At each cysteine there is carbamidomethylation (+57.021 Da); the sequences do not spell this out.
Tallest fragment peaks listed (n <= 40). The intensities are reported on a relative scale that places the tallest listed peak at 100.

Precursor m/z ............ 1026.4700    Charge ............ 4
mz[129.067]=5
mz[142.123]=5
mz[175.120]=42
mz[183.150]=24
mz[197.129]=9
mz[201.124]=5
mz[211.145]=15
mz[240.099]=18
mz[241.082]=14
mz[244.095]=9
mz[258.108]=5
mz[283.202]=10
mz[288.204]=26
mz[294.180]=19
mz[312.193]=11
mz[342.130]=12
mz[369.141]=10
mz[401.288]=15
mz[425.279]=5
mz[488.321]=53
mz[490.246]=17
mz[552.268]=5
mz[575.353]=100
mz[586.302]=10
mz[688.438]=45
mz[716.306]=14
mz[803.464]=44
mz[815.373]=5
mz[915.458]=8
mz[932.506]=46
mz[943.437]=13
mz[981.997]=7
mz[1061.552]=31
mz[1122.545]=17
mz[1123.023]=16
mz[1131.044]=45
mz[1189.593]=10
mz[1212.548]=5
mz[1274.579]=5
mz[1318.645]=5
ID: LTPLPEDNSMNVDQDGDPSDRMEVQEQEEDISSLIR picked at isotope +1
P(correct): 65%
Not ruled out: LTPLPEDNSMN[+0.9840]VDQDGDPSDRMEVQEQEEDISSLIR (10%); LTPLPEDN[+0.9840]SMNVDQDGDPSDRMEVQEQEEDISSLIR (10%); LTPLPEDNSMNVDQ[+0.9840]DGDPSDRMEVQEQEEDISSLIR (5%)
Protein's organism: Homo sapiens
Annotation (best match):
m/z 175.120: y1
m/z 183.150: int. PL-CO
m/z 197.129: b2-H2O
m/z 201.124: int. IS
m/z 211.145: int. PL
m/z 240.099: int. QE-H2O
m/z 244.095: int. DQ
m/z 258.108: int. QE
m/z 288.204: y2
m/z 294.180: b3-H2O
m/z 312.193: b3
m/z 342.130: int. PED
m/z 401.288: y3
m/z 425.279: b4
m/z 488.321: y4
m/z 552.268: int. PLPED
m/z 575.353: y5
m/z 586.302: y10-H2O^2
m/z 688.438: y6
m/z 716.306: int. PSDRME
m/z 803.464: y7
m/z 932.506: y8
m/z 1061.552: y9
m/z 1131.044: y19^2
m/z 1274.579: y22^2
m/z 1318.645: y11

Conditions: The biological source of the sample is Homo sapiens. Protein digestion was performed with trypsin. Fragmentation technique: HCD.